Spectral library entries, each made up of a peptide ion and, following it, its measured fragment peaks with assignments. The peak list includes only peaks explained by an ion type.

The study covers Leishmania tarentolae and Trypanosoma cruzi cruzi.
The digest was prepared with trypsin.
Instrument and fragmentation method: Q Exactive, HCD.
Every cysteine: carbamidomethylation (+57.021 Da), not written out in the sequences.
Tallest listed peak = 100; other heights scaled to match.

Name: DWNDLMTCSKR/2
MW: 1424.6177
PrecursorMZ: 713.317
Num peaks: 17
159.092 12 imm(W)
175.119 37 y1
230.077 11 int ND
274.118 100 a2
284.102 22 b2-H2O
302.113 74 b2
303.212 7 y2
343.160 6 int NDL
390.245 8 y3
416.155 9 b3
531.182 26 b4
550.277 13 y4
651.324 38 y5
782.363 66 y6
895.448 38 y7
1010.476 30 y8
1124.520 51 y9
Confidence: near certain

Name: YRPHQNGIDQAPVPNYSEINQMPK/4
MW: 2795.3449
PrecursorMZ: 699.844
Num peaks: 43
197.128 5 int PV
212.103 73 int PN
217.082 5 int SE
226.155 9 y2-H2O
243.109 8 int QN
244.093 7 int DQ
244.165 47 y2
303.145 20 b2-NH3
320.172 20 b2
356.193 7 int INQ
375.165 16 int PNY
375.207 14 y3
427.208 7 b7^2+
462.197 5 int PNYS
483.749 7 b8^2+
486.239 5 y4-NH3
503.264 6 y4
541.262 24 b9^2+
554.284 10 b4
596.783 8 b10-NH3^2+
605.292 55 b10^2+
617.307 30 y5
631.805 13 b11-H2O^2+
632.302 15 b11-NH3^2+
640.810 100 b11^2+
652.304 8 y11-NH3^2+
660.816 30 y11^2+
682.342 8 b5
689.337 21 b12^2+
730.389 27 y6
738.870 26 b13^2+
859.433 22 y7
946.464 42 y8
966.489 9 b8
1081.518 14 b9
1109.527 23 y9
1209.587 6 b10
1223.568 17 y10
1252.625 6 a11
1280.617 24 b11
1303.603 9 y11-NH3
1320.627 39 y11
1476.740 8 b13
Confidence: near certain

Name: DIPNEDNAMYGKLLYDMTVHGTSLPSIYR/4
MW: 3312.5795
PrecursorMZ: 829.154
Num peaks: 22
229.118 21 b2
244.092 7 int NE
338.183 6 y2
341.146 26 int PNE
349.187 9 int YGK
392.184 6 int LYD
456.174 22 int PNED
565.803 14 y10^2+
635.352 53 y5
641.254 16 int PNEDNA
731.379 6 y13^2+
748.435 9 y6
835.472 19 y7
870.427 10 y15^2+
926.964 13 y16^2+
936.524 19 y8
983.500 6 y17^2+
993.538 100 y9
1076.065 8 y19^2+
1130.599 60 y10
1229.668 10 y11
1576.767 8 y14
Confidence: near certain